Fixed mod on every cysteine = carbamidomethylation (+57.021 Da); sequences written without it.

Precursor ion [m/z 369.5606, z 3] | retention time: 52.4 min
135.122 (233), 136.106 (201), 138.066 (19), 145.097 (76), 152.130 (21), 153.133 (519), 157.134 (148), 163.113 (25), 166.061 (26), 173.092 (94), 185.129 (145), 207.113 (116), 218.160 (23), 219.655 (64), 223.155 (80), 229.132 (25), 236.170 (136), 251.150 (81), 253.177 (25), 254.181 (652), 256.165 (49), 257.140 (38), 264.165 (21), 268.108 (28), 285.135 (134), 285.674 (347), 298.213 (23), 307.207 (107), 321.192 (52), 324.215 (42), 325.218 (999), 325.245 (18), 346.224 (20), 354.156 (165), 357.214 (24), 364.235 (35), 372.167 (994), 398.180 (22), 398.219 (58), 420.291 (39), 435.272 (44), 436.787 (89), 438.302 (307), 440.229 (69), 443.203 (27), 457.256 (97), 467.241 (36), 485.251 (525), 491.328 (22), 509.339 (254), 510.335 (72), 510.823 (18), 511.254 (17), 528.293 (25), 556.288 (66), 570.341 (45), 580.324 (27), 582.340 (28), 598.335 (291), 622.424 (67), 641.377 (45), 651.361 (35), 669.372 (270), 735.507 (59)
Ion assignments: {"135.12": "y1-H2O", "136.11": "y1-NH3", "145.10": "int(AT-CO)", "153.13": "y1", "157.13": "int(LA-CO)", "163.11": "y3^2", "173.09": "int(AT)", "185.13": "int(LA)", "207.11": "a2", "219.66": "y4^2", "223.16": "int(HI-CO)", "236.17": "y2-H2O", "251.15": "int(HI)", "254.18": "y2", "256.17": "int(AIA)", "257.14": "int(FH-CO)", "285.14": "int(FH)", "298.21": "int(ILA)", "307.21": "y3-H2O", "325.22": "y3", "354.16": "b3-H2O", "357.21": "int(AIAT)", "364.24": "int(HIL)", "372.17": "b3", "398.22": "int(FHI)", "420.29": "y4-H2O", "435.27": "int(HILA)", "436.79": "y8^2", "438.30": "y4", "457.26": "a4", "467.24": "b4-H2O", "485.25": "b4", "491.33": "y5-H2O", "509.34": "y5", "510.34": "y5 isotope", "570.34": "a5", "580.32": "b5-H2O", "598.34": "b5", "622.42": "y6", "641.38": "a6", "651.36": "b6-H2O", "669.37": "b6", "735.51": "y7"}
Shortlist:
* SFHILAIATK(+6.02) 0.99
Molecular formula: C46[13C]6H85N13O13; Calculated mass: 1105.6591 Da; Precursor mass error: +0.8 ppm; Share of listed intensity explained: 89%; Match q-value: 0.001; Organism: Homo sapiens; Neutral mass: 1105.660 Da; Order not shown by the fragments: S1-F2

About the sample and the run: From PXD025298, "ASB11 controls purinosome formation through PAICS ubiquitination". The material is from Homo sapiens. Conditions of this sample: material: kidney cells; treatment: proteasome inhibitor MG132; dose: 1 mM; time: 16 hours; medium: SILAC DMEM with 10% dialyzed fetal bovine serum; extract: K-ε-GG ubiquitin remnant peptide enrichment; method: SILAC (heavy Arg10/Lys6 vs light), Orbitrap Elite; silac mix: ASB11 overexpression (heavy) vs empty vector (light). The sample was digested using trypsin. These are HCD spectra.